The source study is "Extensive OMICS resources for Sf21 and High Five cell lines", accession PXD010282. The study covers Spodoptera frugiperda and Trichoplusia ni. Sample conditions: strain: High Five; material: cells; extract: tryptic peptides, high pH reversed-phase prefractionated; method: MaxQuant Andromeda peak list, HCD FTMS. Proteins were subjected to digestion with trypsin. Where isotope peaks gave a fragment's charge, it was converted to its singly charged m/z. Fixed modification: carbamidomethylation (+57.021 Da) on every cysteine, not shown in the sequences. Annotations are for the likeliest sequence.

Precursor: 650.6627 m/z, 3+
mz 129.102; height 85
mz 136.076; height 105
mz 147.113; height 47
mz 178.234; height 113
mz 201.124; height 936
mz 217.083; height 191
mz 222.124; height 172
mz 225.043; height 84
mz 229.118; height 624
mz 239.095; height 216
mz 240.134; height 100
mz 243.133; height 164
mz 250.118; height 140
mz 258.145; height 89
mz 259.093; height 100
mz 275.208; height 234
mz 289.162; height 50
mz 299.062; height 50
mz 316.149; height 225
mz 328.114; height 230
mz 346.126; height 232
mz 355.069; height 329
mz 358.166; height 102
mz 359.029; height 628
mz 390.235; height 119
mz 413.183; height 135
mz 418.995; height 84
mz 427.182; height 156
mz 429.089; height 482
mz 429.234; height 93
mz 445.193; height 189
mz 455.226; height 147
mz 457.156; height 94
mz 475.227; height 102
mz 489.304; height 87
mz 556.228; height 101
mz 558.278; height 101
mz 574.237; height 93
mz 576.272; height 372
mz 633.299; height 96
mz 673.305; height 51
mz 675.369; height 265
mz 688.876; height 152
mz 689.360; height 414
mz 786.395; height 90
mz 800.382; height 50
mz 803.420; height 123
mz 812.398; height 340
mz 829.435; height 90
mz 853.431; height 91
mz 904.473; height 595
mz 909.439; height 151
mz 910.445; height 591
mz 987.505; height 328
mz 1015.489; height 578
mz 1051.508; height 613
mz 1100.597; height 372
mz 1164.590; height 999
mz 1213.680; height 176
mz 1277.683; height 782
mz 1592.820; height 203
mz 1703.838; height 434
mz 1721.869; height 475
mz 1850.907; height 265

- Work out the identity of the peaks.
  [(147.113, "y1"), (275.208, "y2"), (390.235, "y3"), (489.304, "y4"), (675.369, "y6"), (803.420, "y7"), (904.473, "y8"), (1051.508, "y9"), (1164.590, "y10"), (1277.683, "y11"), (688.876, "y12^2"), (1592.820, "y14"), (1721.869, "y15"), (1850.907, "y16"), (229.118, "b2"), (358.166, "b3"), (445.193, "b4"), (574.237, "b5"), (673.305, "b6"), (786.395, "b7"), (129.102, "y1-H2O"), (987.505, "y9-CH4SO"), (1100.597, "y10-CH4SO"), (1213.680, "y11-CH4SO"), (1703.838, "y15-H2O"), (427.182, "b4-H2O"), (556.228, "b5-H2O"), (201.124, "a2"), (217.083, "internal ES"), (259.093, "internal EE"), (316.149, "internal SEV"), (328.114, "internal EES-H2O"), (346.126, "internal EES"), (429.234, "internal SEVI")]

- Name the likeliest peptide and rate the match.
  {"VEESEVIIM(+15.99)TQGEVDKK": "high"}

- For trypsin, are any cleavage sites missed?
  Missed sites: 1, after K16.